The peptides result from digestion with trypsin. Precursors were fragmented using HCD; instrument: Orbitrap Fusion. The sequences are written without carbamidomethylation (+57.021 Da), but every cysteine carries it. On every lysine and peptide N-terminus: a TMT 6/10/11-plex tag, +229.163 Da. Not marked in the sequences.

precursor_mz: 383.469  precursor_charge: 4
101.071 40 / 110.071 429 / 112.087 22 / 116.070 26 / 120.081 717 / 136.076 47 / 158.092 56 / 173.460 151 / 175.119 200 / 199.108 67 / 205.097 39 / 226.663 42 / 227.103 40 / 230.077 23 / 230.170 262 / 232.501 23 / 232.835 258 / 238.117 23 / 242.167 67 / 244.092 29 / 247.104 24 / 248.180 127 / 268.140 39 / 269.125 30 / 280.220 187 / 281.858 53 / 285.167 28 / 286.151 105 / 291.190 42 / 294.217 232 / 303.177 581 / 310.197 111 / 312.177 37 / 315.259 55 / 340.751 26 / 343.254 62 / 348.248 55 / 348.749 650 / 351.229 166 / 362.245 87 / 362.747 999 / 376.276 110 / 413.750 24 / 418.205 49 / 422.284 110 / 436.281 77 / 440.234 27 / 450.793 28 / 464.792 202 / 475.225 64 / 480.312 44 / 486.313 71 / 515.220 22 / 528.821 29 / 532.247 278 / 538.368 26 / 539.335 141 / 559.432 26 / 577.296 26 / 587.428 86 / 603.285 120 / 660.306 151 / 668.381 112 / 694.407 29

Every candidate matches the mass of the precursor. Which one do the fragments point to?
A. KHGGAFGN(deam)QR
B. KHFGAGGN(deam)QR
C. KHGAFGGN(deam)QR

Best fit: B
b and y ions matched to peaks: 10 for A, 17 for B and 11 for C.

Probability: 0.99
Fragment ions:
* 101.071 = immonium Q
* 110.071 = immonium H
* 112.087 = immonium R-NH3
* 120.081 = immonium F
* 158.092 = y1-NH3
* 175.119 = y1
* 205.097 = FG internal
* 230.077 = GGN(deam) internal
* 230.170 = whole tag
* 238.117 = y4++
* 242.167 = b2+++
* 244.092 = N(deam)Q internal
* 285.167 = y2-H2O
* 286.151 = y2-NH3
* 291.190 = b3+++
* 294.217 = b1++
* 303.177 = y2
* 310.197 = b4+++
* 362.747 = b2++
* 418.205 = y3
* 436.281 = b3++
* 464.792 = b4++
* 475.225 = y4
* 515.220 = y5-NH3
* 528.821 = b6++
* 532.247 = y5
* 559.432 = a1
* 587.428 = b1
* 603.285 = y6
* 660.306 = y7